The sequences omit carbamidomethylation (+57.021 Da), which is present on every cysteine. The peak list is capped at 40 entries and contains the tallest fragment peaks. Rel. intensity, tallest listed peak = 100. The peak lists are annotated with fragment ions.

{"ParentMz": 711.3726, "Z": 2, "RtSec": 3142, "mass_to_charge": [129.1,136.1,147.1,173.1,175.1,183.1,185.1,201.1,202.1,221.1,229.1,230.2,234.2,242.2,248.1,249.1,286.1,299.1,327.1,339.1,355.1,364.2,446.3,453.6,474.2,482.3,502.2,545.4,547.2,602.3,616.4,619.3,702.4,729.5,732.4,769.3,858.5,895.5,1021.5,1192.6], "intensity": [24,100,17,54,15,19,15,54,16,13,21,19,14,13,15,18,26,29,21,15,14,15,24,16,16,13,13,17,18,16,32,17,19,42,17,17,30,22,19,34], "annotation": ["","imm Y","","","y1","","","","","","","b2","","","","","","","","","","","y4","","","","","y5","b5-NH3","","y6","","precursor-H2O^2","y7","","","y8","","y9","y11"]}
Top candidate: QTGNYELAVALSR
Estimated probability: 99%
PTMs: none
Formula: C61H100N18O21
Monoisotopic mass: 1420.7310 Da
Backbone bonds with an ion: 8 of 12
Protein: Dolichyl-diphosphooligosaccharide--protein glycosyltransferase 48 kDa subunit (DDOST, P39656)
Taxon: Homo sapiens
Observed mass: 1420.731 Da
Cleavage: one end was not made by the enzyme

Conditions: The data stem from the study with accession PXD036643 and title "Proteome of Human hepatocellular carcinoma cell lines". The origin of the sample is Homo sapiens. The sample: run type: fraction series; strain: HCCLM3; material: cultured cells; health: hepatocellular carcinoma; medium: DMEM with 10% fetal bovine serum; extract: whole-cell lysate tryptic peptides, high-pH reversed-phase fractionated; fraction: 4. Digestion protease: trypsin. Which instrument and fragmentation? Q Exactive HF and HCD. The fragment scans are low resolution (about ±0.5 m/z).